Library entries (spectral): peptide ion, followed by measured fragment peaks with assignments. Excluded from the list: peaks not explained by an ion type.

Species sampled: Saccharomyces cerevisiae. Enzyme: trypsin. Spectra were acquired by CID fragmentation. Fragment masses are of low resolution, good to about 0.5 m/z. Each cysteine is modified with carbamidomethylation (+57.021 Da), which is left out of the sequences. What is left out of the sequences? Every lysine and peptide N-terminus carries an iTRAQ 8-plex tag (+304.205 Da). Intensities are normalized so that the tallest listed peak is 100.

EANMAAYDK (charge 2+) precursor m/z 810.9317
1) mass_to_charge=406.2 RelativeIntensity=4 annotation=a1
2) mass_to_charge=433.2 RelativeIntensity=2 annotation=y1-H2O
3) mass_to_charge=434.1 RelativeIntensity=27 annotation=b1
4) mass_to_charge=451.2 RelativeIntensity=75 annotation=y1
5) mass_to_charge=452.2 RelativeIntensity=3 annotation=y1 13C
6) mass_to_charge=505.3 RelativeIntensity=9 annotation=b2
7) mass_to_charge=566.2 RelativeIntensity=24 annotation=y2
8) mass_to_charge=619.2 RelativeIntensity=20 annotation=b3
9) mass_to_charge=620.4 RelativeIntensity=4 annotation=b3 13C
10) mass_to_charge=722.3 RelativeIntensity=8 annotation=a4
11) mass_to_charge=729.1 RelativeIntensity=35 annotation=y3
12) mass_to_charge=730.1 RelativeIntensity=2 annotation=y3 13C
13) mass_to_charge=750.3 RelativeIntensity=33 annotation=b4
14) mass_to_charge=793.3 RelativeIntensity=5 annotation=a5
15) mass_to_charge=800.4 RelativeIntensity=19 annotation=y4
16) mass_to_charge=801.7 RelativeIntensity=10 annotation=precursor-H2O 2+
17) mass_to_charge=821.4 RelativeIntensity=27 annotation=b5
18) mass_to_charge=871.4 RelativeIntensity=33 annotation=y5
19) mass_to_charge=872.5 RelativeIntensity=3 annotation=y5 13C
20) mass_to_charge=892.3 RelativeIntensity=39 annotation=b6
21) mass_to_charge=893.2 RelativeIntensity=5 annotation=b6 13C
22) mass_to_charge=1002.4 RelativeIntensity=11 annotation=y6
23) mass_to_charge=1055.6 RelativeIntensity=23 annotation=b7
24) mass_to_charge=1099.4 RelativeIntensity=2 annotation=y7-NH3
25) mass_to_charge=1116.6 RelativeIntensity=16 annotation=y7
26) mass_to_charge=1153.6 RelativeIntensity=4 annotation=b8-NH3
27) mass_to_charge=1169.5 RelativeIntensity=8 annotation=y8-H2O
28) mass_to_charge=1170.5 RelativeIntensity=100 annotation=b8
29) mass_to_charge=1171.5 RelativeIntensity=14 annotation=b8 13C
30) mass_to_charge=1187.6 RelativeIntensity=41 annotation=y8
31) mass_to_charge=1188.5 RelativeIntensity=6 annotation=y8 13C
Probability: 0.99

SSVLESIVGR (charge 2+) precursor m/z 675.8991
1) mass_to_charge=391.9 RelativeIntensity=13 annotation=b1
2) mass_to_charge=451.1 RelativeIntensity=10 annotation=a2
3) mass_to_charge=531.3 RelativeIntensity=100 annotation=y5
4) mass_to_charge=578.1 RelativeIntensity=30 annotation=b3
5) mass_to_charge=666.8 RelativeIntensity=41 annotation=precursor-H2O 2+
6) mass_to_charge=820.1 RelativeIntensity=38 annotation=b5
7) mass_to_charge=855.5 RelativeIntensity=8 annotation=y8-NH3
8) mass_to_charge=872.5 RelativeIntensity=9 annotation=y8
9) mass_to_charge=907.4 RelativeIntensity=13 annotation=b6
10) mass_to_charge=959.5 RelativeIntensity=26 annotation=y9
11) mass_to_charge=1002.4 RelativeIntensity=12 annotation=b7-H2O
12) mass_to_charge=1020.5 RelativeIntensity=14 annotation=b7
13) mass_to_charge=1119.6 RelativeIntensity=20 annotation=b8
14) mass_to_charge=1176.5 RelativeIntensity=6 annotation=b9
Probability: 0.99

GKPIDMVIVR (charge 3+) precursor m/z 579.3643
1) mass_to_charge=397.7 RelativeIntensity=10 annotation=b2 2+
2) mass_to_charge=560.4 RelativeIntensity=100 annotation=b5 2+
3) mass_to_charge=617.3 RelativeIntensity=77 annotation=y5
4) mass_to_charge=618.4 RelativeIntensity=6 annotation=y5 13C
5) mass_to_charge=625.8 RelativeIntensity=26 annotation=b6 2+
6) mass_to_charge=675.3 RelativeIntensity=35 annotation=b7 2+
7) mass_to_charge=731.9 RelativeIntensity=35 annotation=b8 2+
8) mass_to_charge=942.5 RelativeIntensity=12 annotation=y8
Probability: 0.99

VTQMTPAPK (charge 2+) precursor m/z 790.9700
1) mass_to_charge=404.2 RelativeIntensity=29 annotation=b1
2) mass_to_charge=405.2 RelativeIntensity=2 annotation=b1 13C
3) mass_to_charge=451.3 RelativeIntensity=7 annotation=y1
4) mass_to_charge=487.2 RelativeIntensity=2 annotation=b2-H2O
5) mass_to_charge=505.2 RelativeIntensity=10 annotation=b2
6) mass_to_charge=548.2 RelativeIntensity=100 annotation=y2
7) mass_to_charge=549.1 RelativeIntensity=5 annotation=y2 13C
8) mass_to_charge=605.2 RelativeIntensity=8 annotation=a3
9) mass_to_charge=615.3 RelativeIntensity=5 annotation=b3-H2O
10) mass_to_charge=619.4 RelativeIntensity=4 annotation=y3
11) mass_to_charge=633.3 RelativeIntensity=16 annotation=b3
12) mass_to_charge=716.4 RelativeIntensity=93 annotation=y4
13) mass_to_charge=736.3 RelativeIntensity=4 annotation=a4
14) mass_to_charge=764.4 RelativeIntensity=25 annotation=b4
15) mass_to_charge=782.0 RelativeIntensity=7 annotation=precursor-H2O 2+
16) mass_to_charge=817.4 RelativeIntensity=20 annotation=y5
17) mass_to_charge=837.4 RelativeIntensity=3 annotation=a5
18) mass_to_charge=847.3 RelativeIntensity=9 annotation=b5-H2O
19) mass_to_charge=865.5 RelativeIntensity=78 annotation=b5
20) mass_to_charge=948.5 RelativeIntensity=14 annotation=y6
21) mass_to_charge=1005.5 RelativeIntensity=4 annotation=a7
22) mass_to_charge=1015.4 RelativeIntensity=4 annotation=b7-H2O
23) mass_to_charge=1033.5 RelativeIntensity=54 annotation=b7
24) mass_to_charge=1059.5 RelativeIntensity=8 annotation=y7-NH3
25) mass_to_charge=1076.6 RelativeIntensity=7 annotation=y7
26) mass_to_charge=1177.6 RelativeIntensity=39 annotation=y8
Probability: 0.99

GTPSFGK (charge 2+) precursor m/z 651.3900
1) mass_to_charge=362.1 RelativeIntensity=12 annotation=b1
2) mass_to_charge=435.2 RelativeIntensity=12 annotation=a2
3) mass_to_charge=445.2 RelativeIntensity=4 annotation=b2-H2O
4) mass_to_charge=451.2 RelativeIntensity=10 annotation=y1
5) mass_to_charge=463.1 RelativeIntensity=56 annotation=b2
6) mass_to_charge=464.2 RelativeIntensity=3 annotation=b2 13C
7) mass_to_charge=508.2 RelativeIntensity=18 annotation=y2
8) mass_to_charge=629.4 RelativeIntensity=28 annotation=b4-H2O
9) mass_to_charge=642.3 RelativeIntensity=27 annotation=precursor-H2O 2+
10) mass_to_charge=655.3 RelativeIntensity=4 annotation=y3
11) mass_to_charge=742.4 RelativeIntensity=4 annotation=y4
12) mass_to_charge=776.4 RelativeIntensity=4 annotation=b5-H2O
13) mass_to_charge=794.5 RelativeIntensity=10 annotation=b5
14) mass_to_charge=839.5 RelativeIntensity=100 annotation=y5
15) mass_to_charge=851.5 RelativeIntensity=7 annotation=b6
16) mass_to_charge=940.6 RelativeIntensity=12 annotation=y6
Probability: 0.99